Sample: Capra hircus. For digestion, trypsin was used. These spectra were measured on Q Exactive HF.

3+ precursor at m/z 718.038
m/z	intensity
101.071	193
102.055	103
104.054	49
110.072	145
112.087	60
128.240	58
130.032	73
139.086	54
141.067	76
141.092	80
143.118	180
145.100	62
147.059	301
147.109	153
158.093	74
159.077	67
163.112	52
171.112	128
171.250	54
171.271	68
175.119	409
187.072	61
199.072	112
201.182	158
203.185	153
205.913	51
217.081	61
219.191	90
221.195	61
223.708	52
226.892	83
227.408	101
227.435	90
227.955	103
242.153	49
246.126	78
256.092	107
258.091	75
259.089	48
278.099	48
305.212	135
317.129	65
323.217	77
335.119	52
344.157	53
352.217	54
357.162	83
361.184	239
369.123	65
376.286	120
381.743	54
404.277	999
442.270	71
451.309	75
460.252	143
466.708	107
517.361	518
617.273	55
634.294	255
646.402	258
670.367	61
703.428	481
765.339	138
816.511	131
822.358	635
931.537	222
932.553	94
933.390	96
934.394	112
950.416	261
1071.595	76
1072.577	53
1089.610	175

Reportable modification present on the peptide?
Affirmative: an iTRAQ 8-plex tag on the N-terminus and propionamide on C13.

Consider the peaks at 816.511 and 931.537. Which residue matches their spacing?
The distance between the peaks is 115.026, which fits the residue mass of aspartate (D), 115.027.

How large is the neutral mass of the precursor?
With 1.00728 as the proton mass, (m/z − 1.00728) × 3 = 2151.092 Da.

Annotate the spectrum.
101.071 immonium Q
102.055 immonium E
104.054 immonium M
112.087 immonium R-NH3
141.067 int. TG-H2O
143.118 int. GL-CO
158.093 y1-NH3
159.077 int. TG
171.112 int. GL
175.119 y1
187.072 int. EG
199.072 int. DT-H2O
217.081 int. DT
305.212 cleaved tag
317.129 int. QGM
344.157 y3-NH3
361.184 y3
376.286 a1
404.277 b1
460.252 y4
466.708 y8-H2O++
517.361 b2
617.273 y5-NH3
634.294 y5
646.402 b3
703.428 b4
765.339 y6
816.511 b5
822.358 y7
931.537 b6
933.390 y8-NH3
934.394 y8-NH3 M+1
950.416 y8
1071.595 b8-H2O
1089.610 b8

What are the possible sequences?
[+304.2054]-VIEGLDTGLQGMC[+71.0371]VGER
Certainty: 0.90

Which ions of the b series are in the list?
b1, b2, b3, b4, b5, b6 and b8.

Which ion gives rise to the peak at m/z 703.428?
m/z 703.428 = b4; the first 4 residues (VIEG), charge 1+.